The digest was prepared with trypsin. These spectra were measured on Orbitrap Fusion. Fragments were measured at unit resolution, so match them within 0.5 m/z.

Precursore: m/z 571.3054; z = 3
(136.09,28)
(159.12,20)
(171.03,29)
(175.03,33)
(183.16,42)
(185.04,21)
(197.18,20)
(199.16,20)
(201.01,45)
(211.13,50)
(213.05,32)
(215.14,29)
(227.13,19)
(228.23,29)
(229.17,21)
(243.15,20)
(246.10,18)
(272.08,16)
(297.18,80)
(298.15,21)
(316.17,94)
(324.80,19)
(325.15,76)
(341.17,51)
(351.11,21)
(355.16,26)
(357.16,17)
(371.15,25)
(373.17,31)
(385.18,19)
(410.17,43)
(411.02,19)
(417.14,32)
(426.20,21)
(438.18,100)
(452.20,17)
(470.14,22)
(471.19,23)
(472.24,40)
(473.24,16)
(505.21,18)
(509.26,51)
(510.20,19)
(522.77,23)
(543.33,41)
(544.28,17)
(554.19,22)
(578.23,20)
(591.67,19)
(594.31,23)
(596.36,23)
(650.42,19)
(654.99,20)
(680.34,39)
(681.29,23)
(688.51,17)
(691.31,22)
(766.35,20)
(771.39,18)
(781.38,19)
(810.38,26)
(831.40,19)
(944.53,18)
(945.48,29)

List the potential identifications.
SPDIIEIYTHAPSLR
How sure: high, 98%

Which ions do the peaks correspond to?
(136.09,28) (imm Y)
(159.12,20) (unknown)
(171.03,29) (unknown)
(175.03,33) (y1)
(183.16,42) (unknown)
(185.04,21) (b2)
(197.18,20) (unknown)
(199.16,20) (unknown)
(201.01,45) (unknown)
(211.13,50) (unknown)
(213.05,32) (unknown)
(215.14,29) (unknown)
(227.13,19) (unknown)
(228.23,29) (unknown)
(229.17,21) (unknown)
(243.15,20) (unknown)
(246.10,18) (unknown)
(272.08,16) (a3 or y5^2)
(297.18,80) (unknown)
(298.15,21) (unknown)
(316.17,94) (unknown)
(324.80,19) (unknown)
(325.15,76) (unknown)
(341.17,51) (unknown)
(351.11,21) (unknown)
(355.16,26) (unknown)
(357.16,17) (y3-18)
(371.15,25) (unknown)
(373.17,31) (unknown)
(385.18,19) (a4 or b7^2)
(410.17,43) (unknown)
(411.02,19) (unknown)
(417.14,32) (unknown)
(426.20,21) (unknown)
(438.18,100) (unknown)
(452.20,17) (unknown)
(470.14,22) (unknown)
(471.19,23) (unknown)
(472.24,40) (y4)
(473.24,16) (y4 13C)
(505.21,18) (unknown)
(509.26,51) (unknown)
(510.20,19) (unknown)
(522.77,23) (unknown)
(543.33,41) (y5)
(544.28,17) (y5 13C)
(554.19,22) (unknown)
(578.23,20) (unknown)
(591.67,19) (unknown)
(594.31,23) (y10^2)
(596.36,23) (unknown)
(650.42,19) (y11^2)
(654.99,20) (unknown)
(680.34,39) (y6)
(681.29,23) (unknown)
(688.51,17) (unknown)
(691.31,22) (unknown)
(766.35,20) (unknown)
(771.39,18) (unknown)
(781.38,19) (y7)
(810.38,26) (unknown)
(831.40,19) (unknown)
(944.53,18) (y8)
(945.48,29) (unknown)